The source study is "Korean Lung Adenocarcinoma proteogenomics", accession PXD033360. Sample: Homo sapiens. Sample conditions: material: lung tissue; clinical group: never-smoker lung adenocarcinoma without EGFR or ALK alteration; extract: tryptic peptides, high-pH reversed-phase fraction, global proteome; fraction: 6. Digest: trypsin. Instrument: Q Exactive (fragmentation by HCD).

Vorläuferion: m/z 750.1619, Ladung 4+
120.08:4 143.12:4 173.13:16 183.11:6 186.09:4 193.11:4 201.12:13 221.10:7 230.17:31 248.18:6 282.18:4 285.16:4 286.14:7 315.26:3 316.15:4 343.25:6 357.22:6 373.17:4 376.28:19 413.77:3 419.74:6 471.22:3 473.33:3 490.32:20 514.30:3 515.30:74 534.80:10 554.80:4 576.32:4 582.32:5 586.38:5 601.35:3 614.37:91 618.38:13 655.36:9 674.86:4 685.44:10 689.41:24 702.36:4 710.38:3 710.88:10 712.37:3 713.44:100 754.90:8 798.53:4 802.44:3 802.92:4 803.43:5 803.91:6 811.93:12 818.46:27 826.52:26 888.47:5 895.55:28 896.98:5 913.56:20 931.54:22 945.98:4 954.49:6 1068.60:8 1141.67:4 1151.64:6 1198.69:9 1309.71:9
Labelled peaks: [(376.28, "y1"), (490.32, "y2"), (618.38, "y3"), (689.41, "y4"), (818.46, "y5"), (931.54, "y6"), (1068.60, "y7"), (534.80, "y7(2+)"), (343.25, "b1"), (515.30, "b3"), (614.37, "b4"), (713.44, "b5"), (826.52, "b6"), (913.56, "b7"), (1141.67, "b9"), (1198.69, "b10"), (601.35, "y3-NH3"), (1151.64, "y8-H2O"), (576.32, "y8-H2O(2+)"), (1309.71, "y10-CH4SO"), (895.55, "b7-H2O"), (315.26, "a1"), (586.38, "a4"), (685.44, "a5"), (798.53, "a6"), (173.13, "int LS-CO"), (183.11, "int LS-H2O"), (186.09, "int NA"), (201.12, "int LS"), (285.16, "int GIN"), (286.14, "int IDG"), (316.15, "int SID"), (373.17, "int SIDG"), (230.17, "cleaved tag")]
Hits:
- [TMT6plex]-IGDVVLSIDGINAQGM[Oxidation]THLEAQNK[TMT6plex] [0.90]
Mods: a TMT 6/10/11-plex tag on the N-terminus, oxidation on M16 and a TMT 6/10/11-plex tag on K24 | Elemental formula: C123[13C]8H219N33[15N]2O42S | Precursor mass error: +5.9 ppm | Cleavages seen: 15 of 23 | Protein: PDZ and LIM domain protein 5 (PDLIM5, Q96HC4) | Protein positions: 46-69 | Precursor neutral mass: 2996.618 Da